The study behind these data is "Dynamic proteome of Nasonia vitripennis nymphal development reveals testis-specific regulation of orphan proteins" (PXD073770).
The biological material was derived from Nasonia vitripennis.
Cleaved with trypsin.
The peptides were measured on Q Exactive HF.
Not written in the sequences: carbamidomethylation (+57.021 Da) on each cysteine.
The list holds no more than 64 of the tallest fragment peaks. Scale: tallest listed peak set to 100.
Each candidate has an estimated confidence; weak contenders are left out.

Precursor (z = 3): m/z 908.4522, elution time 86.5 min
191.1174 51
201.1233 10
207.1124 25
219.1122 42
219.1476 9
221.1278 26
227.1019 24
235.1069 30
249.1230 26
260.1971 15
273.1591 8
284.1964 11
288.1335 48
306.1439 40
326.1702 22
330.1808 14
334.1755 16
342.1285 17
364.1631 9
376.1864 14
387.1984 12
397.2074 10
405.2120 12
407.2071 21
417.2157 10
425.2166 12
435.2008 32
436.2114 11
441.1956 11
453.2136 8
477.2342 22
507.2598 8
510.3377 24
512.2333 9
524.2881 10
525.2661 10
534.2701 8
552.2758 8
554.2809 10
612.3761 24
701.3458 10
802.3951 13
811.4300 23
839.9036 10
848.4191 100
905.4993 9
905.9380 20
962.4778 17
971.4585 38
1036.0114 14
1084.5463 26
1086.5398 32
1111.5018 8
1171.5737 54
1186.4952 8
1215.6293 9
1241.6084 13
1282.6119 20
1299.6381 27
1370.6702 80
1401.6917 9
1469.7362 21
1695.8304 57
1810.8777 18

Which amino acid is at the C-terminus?
Lysine (K).

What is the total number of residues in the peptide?
Its length is 24 residues.

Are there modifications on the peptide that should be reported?
No modifications to list.

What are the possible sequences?
1) AFSFVTFLDPEVAQSLCGEDHIIK (prob. 0.99)

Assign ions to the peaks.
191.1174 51 a(2)
201.1233 10 internal VT
207.1124 25 internal FS-28
219.1122 42 b(2)
219.1476 9 unassigned
221.1278 26 internal TF-28
227.1019 24 internal PE
235.1069 30 internal FS
249.1230 26 internal TF
260.1971 15 y(2)
273.1591 8 unassigned
284.1964 11 unassigned
288.1335 48 b(3)-18
306.1439 40 b(3)
326.1702 22 internal LDP
330.1808 14 unassigned
334.1755 16 internal SFV
342.1285 17 internal DPE
364.1631 9 unassigned
376.1864 14 internal FLD
387.1984 12 unassigned
397.2074 10 y(7)-18^2+
405.2120 12 unassigned
407.2071 21 unassigned
417.2157 10 unassigned
425.2166 12 a(4)
435.2008 32 b(4)-18
436.2114 11 unassigned
441.1956 11 internal DPEV
453.2136 8 b(4)
477.2342 22 y(8)-18^2+
507.2598 8 unassigned
510.3377 24 y(4)
512.2333 9 unassigned
524.2881 10 a(5)
525.2661 10 internal PEVAQ
534.2701 8 b(5)-18
552.2758 8 b(5)
554.2809 10 unassigned
612.3761 24 unassigned
701.3458 10 unassigned
802.3951 13 unassigned
811.4300 23 y(7)
839.9036 10 y(15)-17^2+
848.4191 100 y(15)^2+
905.4993 9 unassigned
905.9380 20 y(16)^2+
962.4778 17 y(17)^2+
971.4585 38 y(8)
1036.0114 14 y(18)^2+
1084.5463 26 y(9)
1086.5398 32 y(19)^2+
1111.5018 8 unassigned
1171.5737 54 y(10)
1186.4952 8 unassigned
1215.6293 9 unassigned
1241.6084 13 unassigned
1282.6119 20 y(11)-17
1299.6381 27 y(11)
1370.6702 80 y(12)
1401.6917 9 unassigned
1469.7362 21 y(13)
1695.8304 57 y(15)
1810.8777 18 y(16)